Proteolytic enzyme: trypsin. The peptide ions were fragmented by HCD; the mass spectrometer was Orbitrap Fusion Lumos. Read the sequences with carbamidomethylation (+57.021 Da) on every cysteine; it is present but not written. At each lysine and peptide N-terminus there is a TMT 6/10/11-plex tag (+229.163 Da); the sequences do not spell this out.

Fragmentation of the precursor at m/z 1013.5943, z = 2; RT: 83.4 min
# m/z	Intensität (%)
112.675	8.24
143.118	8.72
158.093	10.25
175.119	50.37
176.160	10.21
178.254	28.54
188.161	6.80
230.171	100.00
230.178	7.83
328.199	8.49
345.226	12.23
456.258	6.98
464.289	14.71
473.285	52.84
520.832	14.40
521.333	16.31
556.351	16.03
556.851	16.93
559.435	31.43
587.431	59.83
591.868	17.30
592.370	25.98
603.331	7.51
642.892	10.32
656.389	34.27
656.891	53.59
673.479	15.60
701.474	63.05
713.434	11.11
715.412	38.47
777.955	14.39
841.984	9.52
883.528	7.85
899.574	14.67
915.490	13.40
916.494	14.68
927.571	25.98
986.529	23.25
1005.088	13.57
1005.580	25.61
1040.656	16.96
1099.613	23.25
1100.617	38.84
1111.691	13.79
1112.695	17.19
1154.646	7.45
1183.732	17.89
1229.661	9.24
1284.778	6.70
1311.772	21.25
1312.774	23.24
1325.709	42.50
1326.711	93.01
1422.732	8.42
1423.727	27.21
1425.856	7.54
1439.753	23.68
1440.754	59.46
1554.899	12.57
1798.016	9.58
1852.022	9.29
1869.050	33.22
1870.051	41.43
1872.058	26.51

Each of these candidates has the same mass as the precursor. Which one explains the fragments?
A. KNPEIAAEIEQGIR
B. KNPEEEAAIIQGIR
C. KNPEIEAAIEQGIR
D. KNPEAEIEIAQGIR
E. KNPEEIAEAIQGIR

Answer: A

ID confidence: almost certain, 99%
Annotation:
  158.09 y1-NH3
  175.12 y1
  230.17 tag ion
  328.20 y3-NH3
  345.23 y3
  456.26 y4-NH3
  473.29 y4
  559.44 a1
  587.43 b1
  591.87 b7++
  656.39 b8++
  656.89 b8++ M+1
  673.48 a2
  701.47 b2
  715.41 y6
  899.57 a4
  915.49 y8
  916.49 y8 M+1
  927.57 b4
  986.53 y9
  1005.09 prec-NH3++
  1040.66 b5
  1099.61 y10
  1111.69 b6
  1112.70 b6 M+1
  1311.77 b8
  1312.77 b8 M+1
  1325.71 y12
  1422.73 y13-NH3
  1439.75 y13